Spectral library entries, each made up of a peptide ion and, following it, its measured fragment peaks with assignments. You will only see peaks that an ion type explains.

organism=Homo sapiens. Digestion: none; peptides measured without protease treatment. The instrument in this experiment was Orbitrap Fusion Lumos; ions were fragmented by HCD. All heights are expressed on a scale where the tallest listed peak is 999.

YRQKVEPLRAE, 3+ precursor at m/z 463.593
(136.076,144) [imm Y]
(293.171,235) [y5(2+)]
(303.145,64) [b2-NH3]
(320.171,57) [b2]
(329.195,289) [b5-H2O(2+)]
(338.200,207) [b5(2+)]
(348.684,92) [y6-H2O(2+)]
(375.198,82) [y3]
(402.722,213) [b6(2+)]
(448.230,89) [b3]
(457.591,44) [precursor-H2O(3+)]
(488.283,100) [y4]
(576.326,240) [b4]
(585.336,999) [y5]
(675.398,44) [b5]
(696.367,114) [y6-H2O]
(714.377,316) [y6]
(804.435,107) [b6]
(813.447,56) [y7]
Certainty: 99%

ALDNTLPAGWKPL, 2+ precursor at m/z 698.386
(157.134,291) [a2]
(185.129,130) [b2]
(216.098,45) [internal NT]
(226.118,78) [internal PAG]
(229.118,41) [internal LD]
(229.154,487) [y2]
(230.077,42) [internal DN]
(300.155,89) [b3]
(313.114,116) [internal DNT-H2O]
(315.181,71) [internal WK]
(331.125,72) [internal DNT]
(343.161,37) [internal LDN]
(357.250,218) [y3]
(372.202,42) [internal GWK]
(384.724,44) [y7(2+)]
(412.198,363) [internal PAGW]
(444.210,62) [internal LDNT]
(497.236,194) [b5-H2O]
(515.248,147) [b5]
(540.293,722) [y10-NH3(2+)]
(600.348,60) [y5]
(610.320,145) [b6-H2O]
(611.302,109) [b6-NH3]
(628.328,49) [b6]
(768.440,999) [y7]
(881.525,170) [y8]
(982.565,43) [y9]
(1022.504,54) [b10-NH3]
(1096.609,44) [y10]
(1097.619,48) [y10 M+1]
(1211.643,158) [y11]
Certainty: 99%

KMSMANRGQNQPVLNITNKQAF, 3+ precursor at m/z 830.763
(120.081,474) [imm F]
(166.086,391) [y1]
(615.284,366) [b11-NH3(2+)]
(623.793,999) [b11(2+)]
(672.321,369) [b12(2+)]
(708.362,459) [y6]
(721.851,736) [b13(2+)]
(799.407,370) [y14-NH3(2+)]
(835.417,858) [b15(2+)]
(891.954,423) [b16(2+)]
(892.460,629) [b16(2+) M+1]
(942.482,521) [b17(2+)]
(987.443,336) [b9-NH3]
(999.501,403) [b18(2+)]
(1063.548,457) [b19(2+)]
(1116.066,339) [y20(2+)]
(1118.501,383) [b10]
(1246.581,472) [b11]
Certainty: 99%